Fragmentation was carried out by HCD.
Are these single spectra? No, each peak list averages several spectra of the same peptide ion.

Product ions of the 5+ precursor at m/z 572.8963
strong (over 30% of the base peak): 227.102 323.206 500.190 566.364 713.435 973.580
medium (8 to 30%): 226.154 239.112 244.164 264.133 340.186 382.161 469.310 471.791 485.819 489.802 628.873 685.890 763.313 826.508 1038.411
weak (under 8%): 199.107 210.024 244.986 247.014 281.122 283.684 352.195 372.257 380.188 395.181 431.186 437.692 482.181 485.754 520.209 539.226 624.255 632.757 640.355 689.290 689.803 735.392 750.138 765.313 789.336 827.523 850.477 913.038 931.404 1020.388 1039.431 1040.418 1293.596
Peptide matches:
1. THTC[Carbamidomethyl]PP[Oxidation]C[Carbamidomethyl]PAPELLGGPSVFLFPPKPK, probability 35%
2. THTC[Carbamidomethyl]PPC[Carbamidomethyl]P[Oxidation]APELLGGPSVFLFPPKPK, probability 35%
3. THTC[Carbamidomethyl]P[Oxidation]PC[Carbamidomethyl]PAPELLGGPSVFLFPPKPK, probability 30%
Peaks accounted for for the first candidate: {"internal-PE-CO": 199.107, "y2-H2O": 226.154, "internal-PE": 227.102, "b2": 239.112, "y2": 244.164, "y5++": 283.684, "internal-PPK": 323.206, "internal-PEL": 340.186, "y3": 372.257, "y4": 469.310, "b4-H2O": 482.181, "b4": 500.190, "internal-PP[Oxidation]C[Carbamidomethyl]PA": 539.226, "y5": 566.364, "y11++": 628.873, "b11++": 632.757, "y13++": 685.890, "b12++": 689.290, "b12++ iso1": 689.803, "y6": 713.435, "y7": 826.508, "y7 iso1": 827.523, "y8": 973.580, "b9-H2O": 1020.388, "b9": 1038.411, "b9 iso1": 1039.431}